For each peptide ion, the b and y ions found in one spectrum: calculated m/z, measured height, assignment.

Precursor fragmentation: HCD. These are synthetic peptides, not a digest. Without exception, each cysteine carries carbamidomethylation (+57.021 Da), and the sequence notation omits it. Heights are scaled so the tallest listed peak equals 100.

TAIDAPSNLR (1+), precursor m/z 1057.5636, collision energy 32
173.092	1	b2
175.119	7	y1
288.203	2	y2
401.203	1	b4
472.240	3	b5
489.278	1	y4
569.293	13	b6
586.331	7	y5
657.368	100	y6
772.395	1	y7
883.452	2	b9

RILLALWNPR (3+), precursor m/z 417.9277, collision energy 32
175.119	51	y1
272.172	44	y2
383.277	30	b3
386.215	49	y3
496.361	50	b4
567.398	85	b5
572.294	100	y4
680.482	28	b6
685.378	25	y5
756.415	13	y6

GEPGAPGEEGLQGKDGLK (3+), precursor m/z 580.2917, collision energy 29
147.113	4	y1
159.113	1	y3^2
187.071	13	b2
260.197	1	y2
284.124	3	b3
309.184	1	y6^2
317.218	9	y3
373.214	2	y7^2
412.183	4	b5
429.756	1	y8^2
432.245	2	y4
458.267	5	y9^2
509.235	4	b6
522.788	3	y10^2
560.340	1	y5
587.309	1	y11^2
615.820	4	y12^2
617.362	10	y6
664.346	100	y13^2
695.299	8	b8
699.865	17	y14^2
728.376	33	y15^2
745.420	7	y7
776.902	64	y16^2
858.504	1	y8
915.526	5	y9
1044.568	3	y10
1173.611	1	y11
1230.632	2	y12
1327.685	3	y13

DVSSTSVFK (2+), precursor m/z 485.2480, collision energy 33
147.113	19	y1
215.103	29	b2
294.181	44	y2
302.135	4	b3
393.250	9	y3
480.282	12	y4
581.329	16	y5
668.361	22	y6
755.393	100	y7

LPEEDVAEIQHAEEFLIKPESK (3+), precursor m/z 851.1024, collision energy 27
147.113	15	y1
211.144	58	b2
234.145	31	y2
340.187	22	b3
460.240	100	y4
469.229	10	b4
584.256	15	b5
588.335	44	y5
631.307	30	b11^2
666.825	18	b12^2
683.325	14	b6
701.419	24	y6
714.380	29	y12^2
731.346	28	b13^2
795.868	33	b14^2
834.951	17	y14^2
869.402	33	b15^2
883.404	23	b8
899.473	26	y15^2
925.944	31	b16^2
934.991	43	y16^2
961.572	11	y8
984.525	25	y17^2
1042.039	36	y18^2
1090.614	14	y9
1106.560	45	y19^2
1124.547	13	b10
1171.082	60	y20^2
1219.608	53	y21^2
1290.694	15	y11

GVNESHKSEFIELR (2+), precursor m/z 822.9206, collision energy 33
157.097	14	b2
175.119	26	y1
271.140	17	b3
288.203	62	y2
400.183	5	b4
417.246	15	y3
487.215	3	b5
511.287	3	y8^2
530.330	7	y4
579.817	21	y9^2
623.333	17	y10^2
624.274	18	b6
677.398	20	y5
687.854	12	y11^2
735.865	3	b13^2
744.876	32	y12^2
752.369	24	b7
794.410	4	y13^2
806.441	19	y6
839.401	6	b8
893.473	100	y7
968.443	6	b9
1021.568	68	y8
1115.512	5	b10
1158.627	33	y9
1228.596	5	b11
1245.659	24	y10
1357.638	10	b12
1374.701	6	y11
1488.744	5	y12

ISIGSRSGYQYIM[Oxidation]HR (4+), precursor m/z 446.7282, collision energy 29
156.593	1	y2^2
175.119	11	y1
201.123	23	b2
230.110	1	y3^2
286.652	6	y4^2
312.178	7	y2
368.184	6	y5^2
459.213	19	y3
471.895	1	y11^3
490.902	9	y12^3
525.272	2	b10^2
528.596	12	y13^3
557.607	17	y14^3
572.297	20	y4
663.822	1	y10^2
707.338	4	y11^2
735.361	18	y5
735.849	100	y12^2
792.391	1	y13^2
863.419	2	y6

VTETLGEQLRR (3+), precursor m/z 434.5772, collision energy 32
175.119	24	y1
201.123	13	b2
222.656	1	y3^2
286.685	7	y4^2
331.220	1	y2
351.206	2	y5^2
379.717	18	y6^2
431.214	1	b4
436.259	17	y7^2
444.304	1	y3
486.783	58	y8^2
551.304	82	y9^2
564.306	1	b10^2
572.363	3	y4
601.828	100	y10^2
701.405	1	y5
758.427	5	y6
871.511	1	y7
972.559	1	y8

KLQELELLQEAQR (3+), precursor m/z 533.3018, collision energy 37
152.092	1	y2^2
175.119	47	y1
187.611	2	y3^2
242.186	6	b2
250.147	1	b4^2
252.132	1	y4^2
303.178	18	y2
306.689	1	b5^2
316.162	3	y5^2
370.245	11	b3
372.704	2	y6^2
374.215	76	y3
427.753	1	b7^2
499.287	17	b4
503.257	88	y4
550.309	1	y9^2
612.372	18	b5
631.316	100	y5
741.414	41	b6
744.400	23	y6
854.498	30	b7
857.484	6	y7
967.582	4	b8
986.527	1	y8
1095.641	1	b9

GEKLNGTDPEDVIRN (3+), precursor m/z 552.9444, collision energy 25
133.061	9	y1
187.071	5	b2
289.162	7	y2
308.674	1	y5^2
315.166	2	b3
350.685	1	b7^2
402.246	18	y3
408.198	10	b8^2
421.722	100	y7^2
456.725	2	b9^2
479.235	9	y8^2
501.314	11	y4
521.246	3	b10^2
542.293	6	b5
578.759	4	b11^2
599.315	4	b6
616.341	32	y5
628.294	2	b12^2
671.833	1	y12^2
700.362	5	b7
735.881	4	y13^2
745.384	10	y6
762.886	5	b14^2
815.389	40	b8
842.437	22	y7
957.464	4	y8
1041.485	1	b10
1156.512	2	b11